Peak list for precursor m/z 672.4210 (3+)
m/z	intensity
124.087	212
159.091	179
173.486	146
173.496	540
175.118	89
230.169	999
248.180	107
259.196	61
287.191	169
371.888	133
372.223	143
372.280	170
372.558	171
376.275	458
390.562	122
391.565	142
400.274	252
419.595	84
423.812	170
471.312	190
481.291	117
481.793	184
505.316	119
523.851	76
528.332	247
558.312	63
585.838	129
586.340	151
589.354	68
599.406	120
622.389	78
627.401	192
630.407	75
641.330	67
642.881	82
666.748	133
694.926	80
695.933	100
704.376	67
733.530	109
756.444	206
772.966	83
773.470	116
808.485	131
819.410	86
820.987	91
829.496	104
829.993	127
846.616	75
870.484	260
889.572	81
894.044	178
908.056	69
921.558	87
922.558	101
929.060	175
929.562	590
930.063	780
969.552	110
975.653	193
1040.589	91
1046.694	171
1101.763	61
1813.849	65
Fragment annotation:
intact tag	230.169
y(1)	376.275
b(7)	870.484
b(2)	400.274
b(4)	528.332
b(6)	756.444
y(4)	975.653
b(5)	627.401
b(3)	471.312
y(5)	1046.694
y(3) 2+	423.812
a(2)	372.280
b(1)	287.191
prec-NH3 3+	666.748
y(11) 2+	808.485
a(5)	599.406
y(10) 2+ M+1	773.470
b(8)	969.552
y(2)	733.530
b(9)	1040.589
y(10) 2+	772.966
y(8) 2+	694.926
y(5) 2+	523.851
y(3)	846.616
y(7) 2+	630.407
a(1)	259.196
Call: [TMT6plex]-GLAGVENVAELK[TMT6plex]K[TMT6plex] [high]
Molecular formula: C82[13C]12H162N19[15N]3O25
Theoretical neutral mass: 2014.2395 Da
Precursor mass error: +0.8 ppm
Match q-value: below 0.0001

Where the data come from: Biological source: Sus scrofa domesticus. Experimental condition: strain: Large White; material: myocardial tissue. The digestion used trypsin. Tandem mass spectra were obtained on Orbitrap Fusion by means of HCD fragmentation.